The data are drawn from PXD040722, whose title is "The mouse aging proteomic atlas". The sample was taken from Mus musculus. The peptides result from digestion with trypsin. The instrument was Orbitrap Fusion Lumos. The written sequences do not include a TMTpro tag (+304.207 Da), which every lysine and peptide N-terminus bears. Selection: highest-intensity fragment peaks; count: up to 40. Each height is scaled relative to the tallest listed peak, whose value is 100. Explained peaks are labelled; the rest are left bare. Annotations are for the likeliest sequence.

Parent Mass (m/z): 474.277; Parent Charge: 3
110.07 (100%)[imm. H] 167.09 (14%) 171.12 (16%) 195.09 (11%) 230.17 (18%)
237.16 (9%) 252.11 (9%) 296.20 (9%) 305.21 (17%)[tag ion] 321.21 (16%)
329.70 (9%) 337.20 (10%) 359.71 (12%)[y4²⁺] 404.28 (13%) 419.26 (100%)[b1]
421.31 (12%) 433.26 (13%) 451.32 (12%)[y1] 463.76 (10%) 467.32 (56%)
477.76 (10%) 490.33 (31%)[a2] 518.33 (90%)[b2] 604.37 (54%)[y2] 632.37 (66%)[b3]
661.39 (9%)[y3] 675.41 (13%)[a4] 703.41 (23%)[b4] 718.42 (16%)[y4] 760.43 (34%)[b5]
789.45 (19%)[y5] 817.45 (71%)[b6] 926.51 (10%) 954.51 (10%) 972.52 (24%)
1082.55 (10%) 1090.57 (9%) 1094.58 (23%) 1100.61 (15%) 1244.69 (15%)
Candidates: {"NVNAGGH[Oxidation]K": "probable"}
Formula: C48[13C]14H103N15[15N]4O18
Species: Mus musculus
Neutral mass: 1419.809 Da